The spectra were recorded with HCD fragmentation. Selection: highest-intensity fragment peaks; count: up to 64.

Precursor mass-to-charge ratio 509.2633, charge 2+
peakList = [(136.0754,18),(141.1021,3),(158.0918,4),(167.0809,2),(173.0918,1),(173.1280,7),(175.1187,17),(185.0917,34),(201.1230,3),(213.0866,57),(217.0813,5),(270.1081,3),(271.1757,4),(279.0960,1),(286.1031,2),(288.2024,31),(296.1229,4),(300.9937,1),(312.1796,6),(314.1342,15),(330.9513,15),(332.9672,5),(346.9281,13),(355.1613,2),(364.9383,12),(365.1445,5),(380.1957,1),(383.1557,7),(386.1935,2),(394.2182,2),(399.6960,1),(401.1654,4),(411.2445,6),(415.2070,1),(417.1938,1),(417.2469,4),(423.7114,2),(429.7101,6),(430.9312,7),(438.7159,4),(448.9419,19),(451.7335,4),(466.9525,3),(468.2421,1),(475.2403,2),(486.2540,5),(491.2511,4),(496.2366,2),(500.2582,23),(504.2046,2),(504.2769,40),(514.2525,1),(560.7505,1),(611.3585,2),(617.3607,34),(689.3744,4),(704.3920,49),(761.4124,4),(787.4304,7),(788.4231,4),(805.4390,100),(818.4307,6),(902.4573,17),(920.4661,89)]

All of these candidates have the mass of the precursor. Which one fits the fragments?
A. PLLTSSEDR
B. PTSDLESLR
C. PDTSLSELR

It's C: PDTSLSELR.

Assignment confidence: secure
Matched peaks:
m/z 158.0918: y1-NH3+
m/z 173.1280: int(SL-CO)
m/z 175.1187: y1+
m/z 185.0917: a2+
m/z 201.1230: int(SL)
m/z 213.0866: b2+
m/z 217.0813: int(DT)
m/z 271.1757: y2-NH3+
m/z 288.2024: y2+
m/z 296.1229: b3-H2O+
m/z 314.1342: b3+
m/z 383.1557: b4-H2O+
m/z 394.2182: y7-H2O++
m/z 401.1654: b4+
m/z 417.1938: int(DTSL)
m/z 417.2469: y3+
m/z 451.7335: y8-H2O++
m/z 486.2540: a5+
m/z 496.2366: b5-H2O+
m/z 500.2582: p-H2O++
m/z 504.2769: y4+
m/z 514.2525: b5+
m/z 617.3607: y5+
m/z 704.3920: y6+
m/z 787.4304: y7-H2O+
m/z 805.4390: y7+
m/z 902.4573: y8-H2O+
m/z 920.4661: y8+